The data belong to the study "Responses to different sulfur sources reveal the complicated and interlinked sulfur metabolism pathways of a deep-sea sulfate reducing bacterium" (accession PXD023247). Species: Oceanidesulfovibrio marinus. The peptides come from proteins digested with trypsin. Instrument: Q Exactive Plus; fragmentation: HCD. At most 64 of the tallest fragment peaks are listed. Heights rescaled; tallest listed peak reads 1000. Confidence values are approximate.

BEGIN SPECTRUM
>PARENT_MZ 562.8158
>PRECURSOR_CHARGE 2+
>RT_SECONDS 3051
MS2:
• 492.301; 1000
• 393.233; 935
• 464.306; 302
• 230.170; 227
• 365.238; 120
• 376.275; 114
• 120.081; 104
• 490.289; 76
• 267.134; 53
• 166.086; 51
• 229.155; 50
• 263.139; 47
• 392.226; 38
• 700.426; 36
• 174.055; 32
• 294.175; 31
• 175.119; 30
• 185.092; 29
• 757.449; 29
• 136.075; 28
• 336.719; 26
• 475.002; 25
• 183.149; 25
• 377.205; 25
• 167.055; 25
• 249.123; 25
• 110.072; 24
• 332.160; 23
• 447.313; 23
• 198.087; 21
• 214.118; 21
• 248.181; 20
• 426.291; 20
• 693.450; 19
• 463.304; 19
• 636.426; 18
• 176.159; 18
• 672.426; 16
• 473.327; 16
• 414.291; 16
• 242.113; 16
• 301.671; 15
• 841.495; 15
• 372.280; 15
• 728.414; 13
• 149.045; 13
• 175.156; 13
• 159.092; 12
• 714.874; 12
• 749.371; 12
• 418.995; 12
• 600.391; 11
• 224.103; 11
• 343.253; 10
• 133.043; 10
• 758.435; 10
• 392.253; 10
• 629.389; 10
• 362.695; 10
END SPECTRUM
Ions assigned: y1 166.086; y2 267.134; b1 377.205; b2 490.289; b4 700.426; b5 757.449; y2-H2O 249.123; b2-CH4SO 426.291; b4-CH4SO 636.426; b5-CH4SO 693.450; F immonium 120.081; whole tag 230.170
Best candidate: [+229.1629]-M[+15.9949]LPIGTTF (highly likely)
Modifications: a TMT 6/10/11-plex tag on the N-terminus and oxidation on M1
Chemical formula: C49[13C]4H86N9[15N]O14S
Precursor mass error: +1.8 ppm
Explained intensity: 17%
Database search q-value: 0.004
Precursor neutral mass: 1123.617 Da
Specificity: one end was not made by the enzyme
Order taken from the database: P3-I4